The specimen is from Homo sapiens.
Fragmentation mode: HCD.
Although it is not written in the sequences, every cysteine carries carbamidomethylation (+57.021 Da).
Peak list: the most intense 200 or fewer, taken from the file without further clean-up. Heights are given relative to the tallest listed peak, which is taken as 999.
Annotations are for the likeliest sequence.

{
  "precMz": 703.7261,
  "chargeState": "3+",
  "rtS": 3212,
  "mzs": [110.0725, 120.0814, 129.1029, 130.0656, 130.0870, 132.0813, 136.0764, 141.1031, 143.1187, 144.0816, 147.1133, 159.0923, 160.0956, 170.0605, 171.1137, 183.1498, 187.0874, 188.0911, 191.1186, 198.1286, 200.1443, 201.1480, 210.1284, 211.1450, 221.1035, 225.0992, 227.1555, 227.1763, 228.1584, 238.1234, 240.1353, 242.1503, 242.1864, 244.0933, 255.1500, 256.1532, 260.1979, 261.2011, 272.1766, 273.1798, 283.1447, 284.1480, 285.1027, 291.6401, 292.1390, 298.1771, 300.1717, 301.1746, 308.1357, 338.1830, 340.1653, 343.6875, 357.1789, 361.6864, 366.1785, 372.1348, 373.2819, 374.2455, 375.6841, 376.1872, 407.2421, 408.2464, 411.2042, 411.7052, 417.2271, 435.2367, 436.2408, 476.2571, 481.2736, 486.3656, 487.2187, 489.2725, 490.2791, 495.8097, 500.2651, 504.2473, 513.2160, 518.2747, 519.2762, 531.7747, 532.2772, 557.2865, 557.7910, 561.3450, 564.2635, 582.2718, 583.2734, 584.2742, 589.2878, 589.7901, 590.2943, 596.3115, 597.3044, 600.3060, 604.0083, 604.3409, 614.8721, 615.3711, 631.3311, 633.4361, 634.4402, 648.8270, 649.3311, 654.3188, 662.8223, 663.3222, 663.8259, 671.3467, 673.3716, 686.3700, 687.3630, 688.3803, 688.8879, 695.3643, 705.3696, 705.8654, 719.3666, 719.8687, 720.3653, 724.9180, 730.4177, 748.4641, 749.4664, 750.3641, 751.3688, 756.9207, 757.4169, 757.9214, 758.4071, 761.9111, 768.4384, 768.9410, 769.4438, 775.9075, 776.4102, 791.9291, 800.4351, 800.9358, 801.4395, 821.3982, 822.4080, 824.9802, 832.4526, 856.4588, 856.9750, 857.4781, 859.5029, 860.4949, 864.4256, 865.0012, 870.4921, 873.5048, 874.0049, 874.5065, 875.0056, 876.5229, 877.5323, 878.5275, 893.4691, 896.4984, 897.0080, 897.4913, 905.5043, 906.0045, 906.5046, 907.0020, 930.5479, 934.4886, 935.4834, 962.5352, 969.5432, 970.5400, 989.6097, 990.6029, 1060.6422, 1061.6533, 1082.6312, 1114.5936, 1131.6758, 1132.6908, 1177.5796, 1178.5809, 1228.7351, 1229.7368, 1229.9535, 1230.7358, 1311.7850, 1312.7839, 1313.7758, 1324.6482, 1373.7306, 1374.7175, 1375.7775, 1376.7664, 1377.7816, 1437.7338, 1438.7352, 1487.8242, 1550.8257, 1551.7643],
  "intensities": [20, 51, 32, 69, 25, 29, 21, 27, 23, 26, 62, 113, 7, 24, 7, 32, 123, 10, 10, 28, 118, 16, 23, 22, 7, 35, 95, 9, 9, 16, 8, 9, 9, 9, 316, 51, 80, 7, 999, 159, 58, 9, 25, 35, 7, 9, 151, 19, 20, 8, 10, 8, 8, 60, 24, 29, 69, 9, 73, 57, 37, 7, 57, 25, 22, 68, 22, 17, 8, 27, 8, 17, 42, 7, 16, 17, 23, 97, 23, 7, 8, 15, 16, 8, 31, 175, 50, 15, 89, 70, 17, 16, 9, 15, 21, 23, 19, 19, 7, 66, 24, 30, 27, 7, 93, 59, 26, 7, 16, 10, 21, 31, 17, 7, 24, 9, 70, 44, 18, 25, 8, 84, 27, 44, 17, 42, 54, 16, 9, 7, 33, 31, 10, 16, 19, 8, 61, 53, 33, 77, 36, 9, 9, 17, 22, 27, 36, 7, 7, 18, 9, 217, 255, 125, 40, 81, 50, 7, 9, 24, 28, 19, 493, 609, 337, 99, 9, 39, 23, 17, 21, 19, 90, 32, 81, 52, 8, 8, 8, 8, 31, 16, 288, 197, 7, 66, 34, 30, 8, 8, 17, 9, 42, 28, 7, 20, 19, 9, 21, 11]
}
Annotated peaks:
147.1133  y1
260.1979  y2
373.2819  y3
486.3656  y4
633.4361  y5
748.4641  y6
876.5229  y7
989.6097  y8
1060.6422  y9
1131.6758  y10
1228.7351  y11
614.8721  y11++
1375.7775  y12
756.9207  y13++
800.4351  y14++
856.9750  y15++
905.5043  y16++
604.0083  y16+++
300.1717  b2
129.1029  y1-H2O
130.0870  y1-NH3
242.1864  y2-H2O
859.5029  y7-NH3
724.9180  y13-CH4SO++
768.4384  y14-CH4SO++
791.9291  y14-NH3++
824.9802  y15-CH4SO++
873.5048  y16-CH4SO++
896.4984  y16-H2O++
272.1766  a2
183.1498  internal IP-CO
211.1450  internal IP
225.0992  internal SH
227.1763  internal LL
240.1353  internal PAA
242.1503  internal LQ
244.0933  internal QD
285.1027  internal HM(+15.99)
298.1771  internal PLS
338.1830  internal LSH
357.1789  internal LQD
372.1348  internal SHM(+15.99)
374.2455  internal FLL
376.1872  internal DFL
435.2367  internal PLSH
489.2725  internal DFLL
504.2473  internal LQDF
582.2718  internal PLSHM(+15.99)
110.0725  imm(H)
120.0814  imm(F)
159.0923  imm(W)
160.0956  imm(W) isotope
261.2011  y2 isotope
273.1798  a2 isotope
301.1746  b2 isotope
436.2408  internal PLSH isotope
583.2734  internal PLSHM(+15.99) isotope
584.2742  internal PLSHM(+15.99) 2nd isotope
604.3409  y16+++ isotope
615.3711  y11++ isotope
634.4402  y5 isotope
749.4664  y6 isotope
757.4169  y13++ isotope
757.9214  y13++ 2nd isotope
768.9410  y14-CH4SO++ isotope
769.4438  y14-CH4SO++ 2nd isotope
800.9358  y14++ isotope
801.4395  y14++ 2nd isotope
857.4781  y15++ isotope
874.0049  y16-CH4SO++ isotope
874.5065  y16-CH4SO++ 2nd isotope
875.0056  y16-CH4SO++ 3rd isotope
877.5323  y7 isotope
897.0080  y16-H2O++ isotope
906.0045  y16++ isotope
906.5046  y16++ 2nd isotope
907.0020  y16++ 3rd isotope
1061.6533  y9 isotope
1229.7368  y11 isotope
1230.7358  y11 2nd isotope
Match: WIPLSHM(+15.99)PAALQDFLLLK (99%)
Elemental formula: C101H157N23O24S
Theoretical neutral mass: 2108.1493 Da
Precursor error: +3.4 ppm
Order not shown by the fragments: W1-I2